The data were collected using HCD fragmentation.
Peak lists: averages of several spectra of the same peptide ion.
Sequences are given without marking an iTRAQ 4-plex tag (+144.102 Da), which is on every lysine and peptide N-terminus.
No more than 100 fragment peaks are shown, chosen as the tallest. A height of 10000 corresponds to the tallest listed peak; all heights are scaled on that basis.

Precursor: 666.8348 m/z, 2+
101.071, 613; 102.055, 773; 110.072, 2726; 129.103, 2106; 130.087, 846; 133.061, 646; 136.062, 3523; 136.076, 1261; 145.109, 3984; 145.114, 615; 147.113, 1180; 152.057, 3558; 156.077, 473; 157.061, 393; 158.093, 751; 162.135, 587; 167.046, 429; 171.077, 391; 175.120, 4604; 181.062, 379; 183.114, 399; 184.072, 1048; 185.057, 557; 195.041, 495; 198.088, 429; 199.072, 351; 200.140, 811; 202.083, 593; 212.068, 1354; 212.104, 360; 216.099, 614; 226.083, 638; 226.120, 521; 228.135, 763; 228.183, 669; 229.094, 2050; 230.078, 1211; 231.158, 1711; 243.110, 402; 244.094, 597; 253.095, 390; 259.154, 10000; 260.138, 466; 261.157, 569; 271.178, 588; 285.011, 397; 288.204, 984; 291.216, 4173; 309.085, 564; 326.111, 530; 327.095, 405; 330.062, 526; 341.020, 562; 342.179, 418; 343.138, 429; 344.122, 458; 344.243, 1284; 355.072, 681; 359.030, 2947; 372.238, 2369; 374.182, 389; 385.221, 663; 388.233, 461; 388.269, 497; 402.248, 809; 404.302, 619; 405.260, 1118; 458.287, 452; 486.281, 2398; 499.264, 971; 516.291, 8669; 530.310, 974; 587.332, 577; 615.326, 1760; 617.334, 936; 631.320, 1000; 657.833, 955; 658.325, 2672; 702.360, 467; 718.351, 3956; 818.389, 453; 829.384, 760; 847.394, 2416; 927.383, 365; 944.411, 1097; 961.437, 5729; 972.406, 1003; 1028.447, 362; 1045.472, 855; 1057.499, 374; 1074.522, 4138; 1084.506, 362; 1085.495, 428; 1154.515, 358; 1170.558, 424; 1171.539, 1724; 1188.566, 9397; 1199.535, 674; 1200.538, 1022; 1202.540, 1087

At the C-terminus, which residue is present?
Arginine (R).

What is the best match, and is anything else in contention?
NINESDNNIR
ID confidence: 99%
Other possibilities: n/a

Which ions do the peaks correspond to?
imm. E = 102.055, cleaved tag = 145.109, y1-NH3 = 158.093, y1 = 175.120, int(IN-CO) = 200.140, int(DN-CO) = 202.083, int(NE-CO) = 216.099, int(NE-H2O) = 226.083, int(IN) = 228.135, int(NN) = 229.094, int(DN) = 230.078, a1 = 231.158, int(NE) = 244.094, b1 = 259.154, y2-NH3 = 271.178, y2 = 288.204, int(NNI) = 342.179, int(DNN) = 344.122, a2 = 344.243, b2 = 372.238, y3-NH3 = 385.221, y3 = 402.248, a3 = 458.287, b3 = 486.281, y4-NH3 = 499.264, y4 = 516.291, a4 = 587.332, b4 = 615.326, y5 = 631.320, prec-H2O++ = 657.833, prec-NH3++ = 658.325, b5 = 702.360, y6 = 718.351, y7-H2O = 829.384, y7 = 847.394, y8-NH3 = 944.411, y8 = 961.437, b8-NH3 = 1028.447, b8 = 1045.472, y9-NH3 = 1057.499, y9 = 1074.522

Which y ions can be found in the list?
y1, y2, y3, y4, y5, y6, y7, y8 and y9.